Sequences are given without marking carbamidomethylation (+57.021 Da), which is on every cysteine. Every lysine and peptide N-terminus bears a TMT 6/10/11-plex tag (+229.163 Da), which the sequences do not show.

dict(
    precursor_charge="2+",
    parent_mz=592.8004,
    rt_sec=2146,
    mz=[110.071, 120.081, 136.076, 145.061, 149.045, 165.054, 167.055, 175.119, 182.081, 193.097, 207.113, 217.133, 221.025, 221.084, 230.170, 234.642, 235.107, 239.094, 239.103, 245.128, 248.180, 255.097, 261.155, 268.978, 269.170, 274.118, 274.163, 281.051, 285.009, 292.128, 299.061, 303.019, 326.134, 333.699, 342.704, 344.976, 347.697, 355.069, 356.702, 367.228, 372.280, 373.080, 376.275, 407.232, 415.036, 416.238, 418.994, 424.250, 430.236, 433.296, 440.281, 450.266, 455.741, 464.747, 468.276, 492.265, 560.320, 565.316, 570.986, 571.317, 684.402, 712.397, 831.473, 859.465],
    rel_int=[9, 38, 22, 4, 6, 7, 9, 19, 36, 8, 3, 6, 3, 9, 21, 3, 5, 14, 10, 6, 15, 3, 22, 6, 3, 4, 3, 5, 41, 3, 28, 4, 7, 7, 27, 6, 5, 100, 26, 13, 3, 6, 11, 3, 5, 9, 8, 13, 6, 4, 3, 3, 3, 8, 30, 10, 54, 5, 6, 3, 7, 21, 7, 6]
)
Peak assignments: Imm-H 110.071, Imm-F 120.081, Imm-Y 136.076, y1 182.081, whole tag 230.170, y2 239.103, int FSG-18 274.118, int FSG 292.128, y3 326.134, b4-18^2 347.697, b4^2 356.702, b1 367.228, b5^2 430.236, a2 440.281, b2-18 450.266, b6-18^2 464.747, b2 468.276, a4 684.402, b4 712.397, a5 831.473, b5 859.465
Proposed peptide: HTPFFSGY (near certain, 99%)
Modifications: only the fixed ones
Molecular formula: C55[13C]4H78N11[15N]O14
Calculated mass: 1183.5865 Da
Measured neutral mass: 1183.586 Da
Cleavage: one end was not made by the enzyme
Residues the ladder does not order: P3-F4

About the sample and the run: The sample is from Oceanidesulfovibrio marinus. The sample: run type: fraction series; strain: CS1; material: cells. The protease here was trypsin. Precursors were fragmented using HCD; instrument: Q Exactive Plus.